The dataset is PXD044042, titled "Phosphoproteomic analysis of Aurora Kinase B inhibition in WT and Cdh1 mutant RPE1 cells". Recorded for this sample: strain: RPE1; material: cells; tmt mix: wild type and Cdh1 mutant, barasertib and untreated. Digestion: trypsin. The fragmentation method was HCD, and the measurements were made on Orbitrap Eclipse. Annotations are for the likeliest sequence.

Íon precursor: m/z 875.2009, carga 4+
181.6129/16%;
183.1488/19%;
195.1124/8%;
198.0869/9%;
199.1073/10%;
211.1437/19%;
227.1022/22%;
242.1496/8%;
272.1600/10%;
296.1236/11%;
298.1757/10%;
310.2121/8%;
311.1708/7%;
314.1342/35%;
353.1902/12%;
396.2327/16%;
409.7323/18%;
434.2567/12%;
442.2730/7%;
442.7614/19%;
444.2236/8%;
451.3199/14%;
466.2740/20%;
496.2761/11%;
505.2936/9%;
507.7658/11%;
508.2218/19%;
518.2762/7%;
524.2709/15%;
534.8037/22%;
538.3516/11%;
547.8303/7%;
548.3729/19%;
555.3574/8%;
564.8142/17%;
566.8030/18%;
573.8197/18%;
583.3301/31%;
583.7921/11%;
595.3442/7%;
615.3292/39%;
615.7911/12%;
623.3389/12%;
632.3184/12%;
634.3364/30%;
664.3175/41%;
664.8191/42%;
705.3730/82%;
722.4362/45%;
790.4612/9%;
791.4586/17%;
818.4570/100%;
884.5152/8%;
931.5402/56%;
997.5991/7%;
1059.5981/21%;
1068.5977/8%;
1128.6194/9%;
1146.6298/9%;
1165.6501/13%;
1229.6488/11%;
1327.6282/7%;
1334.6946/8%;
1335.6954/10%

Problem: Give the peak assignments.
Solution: {"y1": 451.3199, "y2": 538.3516, "y4": 722.4362, "y8++": 615.7911, "y9": 1327.6282, "y9++": 664.3175, "b1": 434.2567, "b2": 505.2936, "b3": 634.3364, "b4": 705.3730, "b5": 818.4570, "b6": 931.5402, "b7": 1059.5981, "b8": 1146.6298, "b10": 1334.6946, "y5-H3PO4": 791.4586, "y5-H3PO4++": 396.2327, "y7-H3PO4++": 518.2762, "y8-H3PO4++": 566.8030, "y8-CH4SO++": 583.7921, "y9-H3PO4": 1229.6488, "y9-H3PO4++": 615.3292, "y9-CH4SO++": 632.3184, "b8-H2O": 1128.6194, "a5": 790.4612, "internal PI-CO": 183.1488, "internal PP": 195.1124, "internal TP": 199.1073, "internal PI": 211.1437, "internal PE": 227.1022, "internal LQ": 242.1496, "internal GLT": 272.1600, "internal PES-H2O": 296.1236, "internal SPI": 298.1757, "internal PIV": 310.2121, "internal PES": 314.1342, "internal PESPI": 524.2709, "internal PESPIV": 623.3389, "y9++ 13C": 664.8191, "b10 13C": 1335.6954}

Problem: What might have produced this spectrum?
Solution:
1. (+304.21)-EAEALLQSMGLTPESPIVPPPM(+15.99)S(+79.97)PSSK(+304.21) - 99%

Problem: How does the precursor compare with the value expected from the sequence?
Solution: The expected m/z is 875.2006, making the error +0.4 ppm.

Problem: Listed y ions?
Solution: y1, y2, y4, y8 and y9.